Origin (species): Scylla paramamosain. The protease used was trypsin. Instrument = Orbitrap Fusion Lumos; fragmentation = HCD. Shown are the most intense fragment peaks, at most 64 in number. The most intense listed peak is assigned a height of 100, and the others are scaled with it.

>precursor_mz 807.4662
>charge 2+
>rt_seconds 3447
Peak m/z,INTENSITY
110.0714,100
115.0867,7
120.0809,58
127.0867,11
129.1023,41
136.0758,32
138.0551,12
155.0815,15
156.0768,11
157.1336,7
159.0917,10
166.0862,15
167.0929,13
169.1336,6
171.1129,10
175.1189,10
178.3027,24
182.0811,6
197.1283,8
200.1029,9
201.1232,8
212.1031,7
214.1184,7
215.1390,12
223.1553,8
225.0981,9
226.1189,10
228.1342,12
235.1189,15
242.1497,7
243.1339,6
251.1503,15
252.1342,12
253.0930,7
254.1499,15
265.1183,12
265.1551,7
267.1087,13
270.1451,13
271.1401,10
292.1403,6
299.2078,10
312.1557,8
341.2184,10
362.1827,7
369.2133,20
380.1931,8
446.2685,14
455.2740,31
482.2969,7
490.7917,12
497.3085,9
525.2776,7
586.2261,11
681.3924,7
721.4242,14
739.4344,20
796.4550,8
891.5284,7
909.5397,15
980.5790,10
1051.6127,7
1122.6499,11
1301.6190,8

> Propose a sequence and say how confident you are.
  ELKPTAVIGAAAIGGVF: secure

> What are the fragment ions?
imm F at 120.0809 | y1 at 166.0862 | internal GAA at 200.1029 | internal AAA at 214.1184 | a2 at 215.1390 | internal IGG at 228.1342 | internal IGA at 242.1497 | b2 at 243.1339 | internal PTA-H2O at 252.1342 | y2 at 265.1551 | internal PTA at 270.1451 | internal GAAA at 271.1401 | internal AVIG at 341.2184 | internal PTAV at 369.2133 | b9-H2O²⁺ at 446.2685 | b9²⁺ at 455.2740 | internal PTAVI at 482.2969 | b10²⁺ at 490.7917 | b7-H2O at 721.4242 | b7 at 739.4344 | b9-H2O at 891.5284 | b9 at 909.5397 | b10 at 980.5790 | b11 at 1051.6127 | b12 at 1122.6499

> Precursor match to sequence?
The error is -0.6 ppm relative to the theoretical m/z of 807.4667.

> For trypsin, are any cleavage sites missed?
No missed sites.